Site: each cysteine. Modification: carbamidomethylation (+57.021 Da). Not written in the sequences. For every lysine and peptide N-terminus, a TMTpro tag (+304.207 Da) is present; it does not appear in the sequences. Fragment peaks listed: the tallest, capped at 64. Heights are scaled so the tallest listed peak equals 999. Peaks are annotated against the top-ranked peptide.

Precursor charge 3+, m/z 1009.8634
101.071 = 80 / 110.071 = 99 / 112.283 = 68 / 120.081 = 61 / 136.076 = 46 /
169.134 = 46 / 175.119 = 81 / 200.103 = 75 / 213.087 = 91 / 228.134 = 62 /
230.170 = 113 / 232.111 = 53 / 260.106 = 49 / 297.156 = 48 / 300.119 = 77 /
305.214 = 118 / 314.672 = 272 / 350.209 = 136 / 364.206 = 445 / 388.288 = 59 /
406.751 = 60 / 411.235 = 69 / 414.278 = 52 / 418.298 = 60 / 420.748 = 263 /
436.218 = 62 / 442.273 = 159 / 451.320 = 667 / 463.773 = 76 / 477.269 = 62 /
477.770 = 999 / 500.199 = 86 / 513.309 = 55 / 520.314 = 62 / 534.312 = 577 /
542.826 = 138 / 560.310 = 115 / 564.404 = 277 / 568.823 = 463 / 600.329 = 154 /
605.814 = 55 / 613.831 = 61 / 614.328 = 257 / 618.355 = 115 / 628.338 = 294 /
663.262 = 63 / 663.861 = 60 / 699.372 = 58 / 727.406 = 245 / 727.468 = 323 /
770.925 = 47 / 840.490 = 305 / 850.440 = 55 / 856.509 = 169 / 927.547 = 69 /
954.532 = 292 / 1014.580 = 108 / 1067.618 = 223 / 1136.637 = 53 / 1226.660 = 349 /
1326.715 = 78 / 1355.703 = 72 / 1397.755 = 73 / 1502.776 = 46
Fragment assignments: 451.320 = y1 | 564.404 = y2 | 727.468 = y3 | 856.509 = y4 | 927.547 = y5 | 1014.580 = y6 | 1226.660 = y8 | 613.831 = y8²⁺ | 1355.703 = y9 | 1502.776 = y10 | 442.273 = b1 | 513.309 = b2 | 628.338 = b3 | 314.672 = b3²⁺ | 727.406 = b4 | 364.206 = b4²⁺ | 840.490 = b5 | 420.748 = b5²⁺ | 954.532 = b6 | 477.770 = b6²⁺ | 1067.618 = b7 | 534.312 = b7²⁺ | 614.328 = b8²⁺ | 1326.715 = b9 | 663.861 = b9²⁺ | 1397.755 = b10 | 605.814 = b8-NH3²⁺ | 414.278 = a1 | 200.103 = AQ internal | 213.087 = PD internal | 228.134 = LN internal | 232.111 = CV-CO internal | 260.106 = CV internal | 300.119 = PDS internal | 500.199 = PDSAE internal | 663.262 = PDSAEY internal | 101.071 = imm(Q) | 110.071 = imm(H) | 120.081 = imm(F) | 136.076 = imm(Y) | 305.214 = tag ion
Suggested sequence: HADVLNLCVAQFEPDSAEYIK
Estimated probability: 0.99
Other candidates: -
Modified residues: only the fixed ones
Elemental formula: C123[13C]14H213N29[15N]4O41S
Theoretical neutral mass: 3026.5669 Da
Mass error: +0.5 ppm
Bond coverage: 19 of 20
Species: Mus musculus
Precursor neutral mass: 3026.568 Da
Residues the ladder does not order: P14-D15

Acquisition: Organism of origin: Mus musculus. The protein sample was treated with trypsin for digestion. Peptides were fragmented with HCD and the spectra were recorded on Orbitrap Exploris 480.